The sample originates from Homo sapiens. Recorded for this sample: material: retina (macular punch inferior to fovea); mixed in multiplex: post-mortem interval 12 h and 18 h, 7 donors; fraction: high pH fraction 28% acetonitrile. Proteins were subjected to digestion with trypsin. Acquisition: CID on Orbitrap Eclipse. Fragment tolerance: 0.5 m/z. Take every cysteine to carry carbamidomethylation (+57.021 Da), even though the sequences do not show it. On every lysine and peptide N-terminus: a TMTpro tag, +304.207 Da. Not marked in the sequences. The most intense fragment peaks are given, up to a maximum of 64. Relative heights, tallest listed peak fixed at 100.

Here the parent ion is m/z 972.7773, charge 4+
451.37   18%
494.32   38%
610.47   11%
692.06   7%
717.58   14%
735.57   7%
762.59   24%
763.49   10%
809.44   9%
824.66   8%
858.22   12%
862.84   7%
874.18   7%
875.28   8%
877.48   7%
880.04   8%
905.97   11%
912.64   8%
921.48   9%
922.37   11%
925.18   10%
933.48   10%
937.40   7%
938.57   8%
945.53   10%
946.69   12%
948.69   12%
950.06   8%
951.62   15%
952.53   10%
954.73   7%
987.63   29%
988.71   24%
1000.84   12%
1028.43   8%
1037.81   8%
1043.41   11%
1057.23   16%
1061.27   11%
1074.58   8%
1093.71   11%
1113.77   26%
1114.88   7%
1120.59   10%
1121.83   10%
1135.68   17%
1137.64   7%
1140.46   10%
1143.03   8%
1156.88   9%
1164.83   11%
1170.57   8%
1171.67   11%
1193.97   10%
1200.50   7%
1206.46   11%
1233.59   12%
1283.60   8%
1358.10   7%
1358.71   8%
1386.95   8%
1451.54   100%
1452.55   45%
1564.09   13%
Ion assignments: 451.37 = y1; 762.59 = y4; 987.63 = y6; 494.32 = y6++; 1120.59 = b5; 610.47 = b6++; 692.06 = b7++; 735.57 = b8++; 858.22 = b11++; 1000.84 = b14++; 1057.23 = b15++; 1113.77 = b16++; 1193.97 = b17++; 1358.71 = b20++; 1386.95 = b21++; 1451.54 = b22++; 1564.09 = b24++; 763.49 = y4 isotope
First choice: KPQSAVYSTGSN[+0.9840]GILLCEAEGEPQPTIK
Conf.: 98%
Modified residues: deamidation on N12
Formula: C152[13C]21H282N36[15N]6O55S
Monoisotopic mass: 3887.0808 Da
Share of listed intensity explained: 43%
Cleavages seen: 14 of 27
Source protein: Neural cell adhesion molecule L1-like protein (CHL1, O00533)
Taxon: Homo sapiens
Precursor neutral mass: 3887.080 Da